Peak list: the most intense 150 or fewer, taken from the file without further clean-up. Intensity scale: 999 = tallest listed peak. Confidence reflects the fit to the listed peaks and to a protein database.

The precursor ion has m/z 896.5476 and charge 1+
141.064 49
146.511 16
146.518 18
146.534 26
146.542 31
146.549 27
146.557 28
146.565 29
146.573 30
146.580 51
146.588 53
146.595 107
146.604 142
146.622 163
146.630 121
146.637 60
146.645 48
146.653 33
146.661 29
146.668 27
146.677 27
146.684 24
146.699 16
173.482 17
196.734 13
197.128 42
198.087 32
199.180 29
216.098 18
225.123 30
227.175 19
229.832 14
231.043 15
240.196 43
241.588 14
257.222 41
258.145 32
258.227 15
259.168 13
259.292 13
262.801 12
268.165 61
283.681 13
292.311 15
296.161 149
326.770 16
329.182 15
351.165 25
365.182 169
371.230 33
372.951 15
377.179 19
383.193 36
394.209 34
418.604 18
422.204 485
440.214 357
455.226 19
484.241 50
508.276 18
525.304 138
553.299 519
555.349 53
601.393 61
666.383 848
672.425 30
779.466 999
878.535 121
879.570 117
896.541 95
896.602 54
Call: [Gln->pyro-Glu]-QLASGLLLV - near certain
Modifications: cyclisation to pyroglutamate on the N-terminus
Chemical formula: C42H73N9O12
Calculated monoisotopic mass: 895.5379 Da
Error: +2.7 ppm
Explained intensity: 70%
Cleavages seen: 7 of 8
Source protein: Large ribosomal subunit protein eL6 (RPL6, Q02878)
Protein positions: 167-175
Stretches of unproven order: Q1-L2
Fragment matches: {"601.393": "y6", "672.425": "y7", "225.123": "b2", "296.161": "b3", "383.193": "b4", "440.214": "b5", "553.299": "b6", "666.383": "b7", "779.466": "b8", "365.182": "b4-H2O", "422.204": "b5-H2O", "197.128": "a2", "268.165": "a3", "525.304": "a6", "878.535": "parent-H2O", "896.541": "parent", "198.087": "int(ASG-H2O)", "199.180": "int(LL-CO)", "216.098": "int(ASG)", "227.175": "int(LL)", "258.145": "int(SGL)", "329.182": "int(LASG)", "371.230": "int(SGLL)"}

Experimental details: Organism: Homo sapiens. Conditions of this sample: run type: fraction series; strain: SK-N-MC expressing HLA-A*02:01; material: cells; health: Ewing sarcoma; treatment: untreated; extract: HLA class I peptides (bb7.2 immunoprecipitation); fraction: 4. Protease digestion: not performed. Acquisition instrument: Orbitrap Fusion.